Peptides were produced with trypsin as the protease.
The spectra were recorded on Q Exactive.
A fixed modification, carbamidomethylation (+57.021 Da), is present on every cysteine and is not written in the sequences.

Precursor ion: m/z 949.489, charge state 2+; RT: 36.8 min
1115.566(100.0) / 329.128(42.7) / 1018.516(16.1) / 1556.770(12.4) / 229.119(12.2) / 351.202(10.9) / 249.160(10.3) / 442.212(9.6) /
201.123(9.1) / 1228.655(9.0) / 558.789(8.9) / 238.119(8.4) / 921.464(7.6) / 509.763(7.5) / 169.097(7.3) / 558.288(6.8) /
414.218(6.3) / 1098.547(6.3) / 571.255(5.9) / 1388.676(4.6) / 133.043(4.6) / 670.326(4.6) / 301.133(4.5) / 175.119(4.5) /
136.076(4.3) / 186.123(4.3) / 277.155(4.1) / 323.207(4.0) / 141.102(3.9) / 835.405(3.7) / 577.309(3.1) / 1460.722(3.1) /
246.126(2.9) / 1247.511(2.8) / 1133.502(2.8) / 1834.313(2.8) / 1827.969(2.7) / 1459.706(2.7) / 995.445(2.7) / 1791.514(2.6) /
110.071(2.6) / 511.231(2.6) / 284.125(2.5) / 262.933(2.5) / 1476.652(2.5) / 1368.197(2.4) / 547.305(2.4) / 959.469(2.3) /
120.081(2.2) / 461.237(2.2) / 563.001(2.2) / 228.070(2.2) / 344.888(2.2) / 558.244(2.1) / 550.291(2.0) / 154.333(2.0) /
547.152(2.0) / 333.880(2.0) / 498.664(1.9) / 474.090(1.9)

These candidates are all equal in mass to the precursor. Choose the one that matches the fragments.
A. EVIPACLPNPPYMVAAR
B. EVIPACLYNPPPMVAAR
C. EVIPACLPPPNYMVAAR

Best fit: C

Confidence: 0.99
Fragment matches: 1115.566: y10, 329.128: int PAC, 1018.516: y9, 1556.770: y14, 229.119: b2, 442.212: int IPAC, 201.123: a2, 1228.655: y11, 558.789: y10²⁺+i, 921.464: y8, 509.763: y9²⁺, 169.097: int PA, 558.288: y10²⁺, 1098.547: y10-NH3, 1388.676: y12, 133.043: C(cam) immonium, 670.326: b6, 175.119: y1, 136.076: Y immonium, 141.102: int PA-CO, 1460.722: y13+i, 1459.706: y13, 547.305: y5, 461.237: y8²⁺